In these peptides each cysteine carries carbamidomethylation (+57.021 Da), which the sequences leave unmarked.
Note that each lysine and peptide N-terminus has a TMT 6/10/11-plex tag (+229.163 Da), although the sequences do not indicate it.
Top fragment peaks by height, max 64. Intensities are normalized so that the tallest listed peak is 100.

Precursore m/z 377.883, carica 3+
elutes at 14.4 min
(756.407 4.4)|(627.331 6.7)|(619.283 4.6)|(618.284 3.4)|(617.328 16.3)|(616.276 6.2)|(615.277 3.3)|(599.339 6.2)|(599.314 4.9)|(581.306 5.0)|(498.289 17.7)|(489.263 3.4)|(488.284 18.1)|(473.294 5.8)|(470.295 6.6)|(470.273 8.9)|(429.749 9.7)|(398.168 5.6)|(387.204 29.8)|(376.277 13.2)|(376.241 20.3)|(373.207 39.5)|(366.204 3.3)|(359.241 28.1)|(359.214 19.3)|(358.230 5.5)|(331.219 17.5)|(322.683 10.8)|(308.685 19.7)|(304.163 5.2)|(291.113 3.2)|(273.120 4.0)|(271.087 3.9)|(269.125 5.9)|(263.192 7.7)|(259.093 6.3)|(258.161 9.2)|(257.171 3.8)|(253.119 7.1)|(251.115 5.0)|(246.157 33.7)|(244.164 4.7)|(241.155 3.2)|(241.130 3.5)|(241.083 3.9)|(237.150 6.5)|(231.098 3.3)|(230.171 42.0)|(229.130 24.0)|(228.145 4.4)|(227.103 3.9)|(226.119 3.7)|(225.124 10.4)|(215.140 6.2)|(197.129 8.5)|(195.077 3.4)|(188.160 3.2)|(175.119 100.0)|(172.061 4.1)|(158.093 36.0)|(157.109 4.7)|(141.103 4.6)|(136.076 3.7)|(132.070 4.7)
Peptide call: EREEIAR (confidence 0.99)
Chemical formula: C44[13C]4H83N14[15N]O16; Theoretical neutral mass: 1130.6247 Da; Explained intensity: 62%; Backbone bonds with an ion: 6 of 6; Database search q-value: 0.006; Observed mass: 1130.627 Da; Order not fixed by the main ion series: none
Fragment annotation: 157.109 is y1-H2O, 158.093 is y1-NH3, 175.119 is y1, 228.145 is y2-H2O, 229.130 is y2-NH3, 230.171 is intact tag, 231.098 is EE-CO internal, 241.083 is EE-H2O internal, 246.157 is y2, 258.161 is b2^2, 259.093 is EE internal, 322.683 is b3^2, 331.219 is a1, 359.214 is b1, 359.241 is y3, 387.204 is b4^2, 470.273 is y4-H2O, 488.284 is y4, 498.289 is b2-NH3, 599.314 is y5-H2O, 617.328 is y5, 627.331 is b3-NH3, 756.407 is y6-NH3

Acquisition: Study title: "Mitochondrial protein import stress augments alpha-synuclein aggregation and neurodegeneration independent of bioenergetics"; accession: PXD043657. Material from Mus musculus was analysed. Experimental condition: material: spinal cord, Triton X-100 insoluble fraction; extract: 0.5% Triton X-100 insoluble fraction. Protease for the digest: trypsin. The mass spectrometer was Orbitrap Fusion Lumos.